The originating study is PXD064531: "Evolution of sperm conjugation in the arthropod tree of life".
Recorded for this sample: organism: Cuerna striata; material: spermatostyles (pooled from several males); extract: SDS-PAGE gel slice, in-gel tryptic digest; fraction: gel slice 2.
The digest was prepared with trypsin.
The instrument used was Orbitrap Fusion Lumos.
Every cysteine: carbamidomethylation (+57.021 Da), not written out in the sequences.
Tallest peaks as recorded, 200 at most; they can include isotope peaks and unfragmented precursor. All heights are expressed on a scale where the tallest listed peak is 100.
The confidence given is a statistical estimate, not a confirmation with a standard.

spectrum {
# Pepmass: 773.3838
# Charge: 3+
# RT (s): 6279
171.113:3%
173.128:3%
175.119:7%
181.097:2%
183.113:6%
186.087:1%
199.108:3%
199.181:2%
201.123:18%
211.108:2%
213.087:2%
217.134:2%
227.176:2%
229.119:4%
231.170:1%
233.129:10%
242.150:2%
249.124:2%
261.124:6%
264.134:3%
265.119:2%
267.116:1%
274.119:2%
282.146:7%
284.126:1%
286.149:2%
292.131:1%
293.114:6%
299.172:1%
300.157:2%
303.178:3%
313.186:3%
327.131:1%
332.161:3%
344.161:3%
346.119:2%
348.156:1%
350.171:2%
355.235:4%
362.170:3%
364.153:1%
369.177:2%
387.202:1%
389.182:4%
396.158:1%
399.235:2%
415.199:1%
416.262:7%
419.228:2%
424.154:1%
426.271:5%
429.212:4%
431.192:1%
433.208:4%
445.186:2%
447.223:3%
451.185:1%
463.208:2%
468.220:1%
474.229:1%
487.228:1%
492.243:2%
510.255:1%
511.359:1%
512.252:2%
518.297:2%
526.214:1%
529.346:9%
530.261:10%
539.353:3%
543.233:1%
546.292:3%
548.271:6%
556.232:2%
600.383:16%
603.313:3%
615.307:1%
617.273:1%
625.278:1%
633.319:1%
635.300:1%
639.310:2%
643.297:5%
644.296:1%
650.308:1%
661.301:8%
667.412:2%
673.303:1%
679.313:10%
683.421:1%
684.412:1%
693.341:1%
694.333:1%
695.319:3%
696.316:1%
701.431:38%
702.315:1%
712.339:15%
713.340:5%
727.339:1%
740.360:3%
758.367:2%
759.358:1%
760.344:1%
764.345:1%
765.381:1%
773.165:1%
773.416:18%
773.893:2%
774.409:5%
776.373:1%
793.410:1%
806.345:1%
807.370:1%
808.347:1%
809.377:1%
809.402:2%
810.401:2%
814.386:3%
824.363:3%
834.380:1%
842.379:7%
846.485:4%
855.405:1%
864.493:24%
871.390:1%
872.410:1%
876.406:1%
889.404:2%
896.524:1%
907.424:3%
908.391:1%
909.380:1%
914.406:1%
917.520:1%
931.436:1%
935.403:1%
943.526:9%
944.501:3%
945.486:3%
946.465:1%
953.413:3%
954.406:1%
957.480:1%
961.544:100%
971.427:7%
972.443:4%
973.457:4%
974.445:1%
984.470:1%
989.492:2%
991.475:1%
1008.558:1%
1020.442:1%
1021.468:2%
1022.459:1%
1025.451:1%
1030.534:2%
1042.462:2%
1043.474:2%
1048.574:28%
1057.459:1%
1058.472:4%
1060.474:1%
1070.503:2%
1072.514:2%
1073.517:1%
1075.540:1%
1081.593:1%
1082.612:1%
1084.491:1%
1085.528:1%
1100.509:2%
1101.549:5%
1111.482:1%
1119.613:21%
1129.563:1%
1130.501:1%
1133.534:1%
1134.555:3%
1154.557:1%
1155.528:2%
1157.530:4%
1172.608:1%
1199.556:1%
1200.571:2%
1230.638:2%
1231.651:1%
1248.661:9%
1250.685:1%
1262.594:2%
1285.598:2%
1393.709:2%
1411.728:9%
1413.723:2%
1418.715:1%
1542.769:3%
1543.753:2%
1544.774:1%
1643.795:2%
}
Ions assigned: 175.119 (y1 +R) | 303.178 (y2 +Q) | 416.262 (y3 +L) | 529.346 (y4 +L) | 600.383 (y5 +A) | 701.431 (y6 +T) | 864.493 (y7 +Y) | 961.544 (y8 +P) | 1048.574 (y9 +S) | 1119.613 (y10 +A) | 1248.661 (y11 +E) | 1411.728 (y12 +Y) | 1542.769 (y13 +M) | 946.465 (y16 2+ +TFT) | 229.119 (b2 +EV) | 907.424 (b8) | 286.149 (y2-NH3) | 399.235 (y3-NH3) | 683.421 (y6-H2O) | 846.485 (y7-H2O) | 1230.638 (y11-H2O) | 1393.709 (y12-H2O) | 211.108 (b2-H2O) | 510.255 (b5-H2O) | 758.367 (b7-H2O) | 201.123 (a2) | 171.113 (PT-CO internal) | 181.097 (PT-H2O internal) | 199.108 (PT internal) | 199.181 (LL-CO internal) | 227.176 (LL internal) | 233.129 (PY-CO internal) | 242.150 (LQ internal) | 249.124 (TF internal) | 261.124 (PY internal) | 265.119 (YT internal) | 282.146 (PTT-H2O internal) | 293.114 (YE internal) | 300.157 (PTT internal) | 332.161 (TTF-H2O internal) | 344.161 (PYT-H2O internal) | 348.156 (SPY internal) | 350.171 (TTF internal) | 355.235 (LLQ internal) | 362.170 (PYT internal) | 364.153 (YEA internal) | 396.158 (TMY internal) | 424.154 (MYE internal) | 426.271 (ALLQ internal) | 433.208 (PYTA internal) | 447.223 (PTTF internal) | 451.185 (YEAS internal) | 546.292 (PYTAL internal) | 548.271 (PTTFT internal) | 679.313 (PTTFTM internal) | 1231.651 (y11-H2O isotope)
First choice: EVPTTFTMYEASPYTALLQR
Confidence in the match: confident, 99%
Modified residues: none
Monoisotopic mass: 2317.1300 Da
Explained intensity: 57%
Bond coverage: 15 of 19
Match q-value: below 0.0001
Protein: Uncharacterized protein (g.45317, A0A1B6F8L0)
Stretches of unproven order: E1-V2, P3-T4, T5-T7